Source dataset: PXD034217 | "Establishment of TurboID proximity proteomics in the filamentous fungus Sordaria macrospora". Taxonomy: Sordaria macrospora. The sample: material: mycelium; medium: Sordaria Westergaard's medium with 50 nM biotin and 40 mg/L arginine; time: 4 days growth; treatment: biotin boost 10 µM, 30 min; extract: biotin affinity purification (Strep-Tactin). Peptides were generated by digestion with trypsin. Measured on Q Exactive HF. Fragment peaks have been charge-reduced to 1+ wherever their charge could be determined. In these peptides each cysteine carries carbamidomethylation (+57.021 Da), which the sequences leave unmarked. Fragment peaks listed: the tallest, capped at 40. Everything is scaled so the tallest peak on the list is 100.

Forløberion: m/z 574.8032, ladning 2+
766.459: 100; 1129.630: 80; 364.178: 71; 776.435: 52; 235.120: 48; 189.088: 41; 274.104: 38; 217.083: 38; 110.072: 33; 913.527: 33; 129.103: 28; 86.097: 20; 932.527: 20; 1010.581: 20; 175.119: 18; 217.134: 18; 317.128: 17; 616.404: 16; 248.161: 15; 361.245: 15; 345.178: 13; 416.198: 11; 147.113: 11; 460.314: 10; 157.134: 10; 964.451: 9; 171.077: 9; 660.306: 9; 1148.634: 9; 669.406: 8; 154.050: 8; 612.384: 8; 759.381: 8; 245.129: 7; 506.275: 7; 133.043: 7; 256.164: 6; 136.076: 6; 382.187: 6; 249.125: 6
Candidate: SEGVCGVVITK (99%)
Molecular formula: C48H85N13O17S | Mass error: +1.0 ppm | Intensity explained: 39% | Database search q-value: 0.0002 | Source protein: Synaptobrevin homolog YKT6 (SMACR_01930, A0A8S8ZGL1) | Residues: 72-82 | Protein's organism: Sordaria macrospora
Fragment annotation: y7 (776.435) | a2 (189.088) | b3 (274.104) | b2 (217.083) | y1-H2O (129.103) | imm L/I (86.097) | y9 (932.527) | internal GVC (317.128) | y6 (616.404) | y2 (248.161) | y3 (361.245) | internal VCGV (416.198) | y1 (147.113) | y4 (460.314) | imm C(cam) (133.043) | internal GVV (256.164)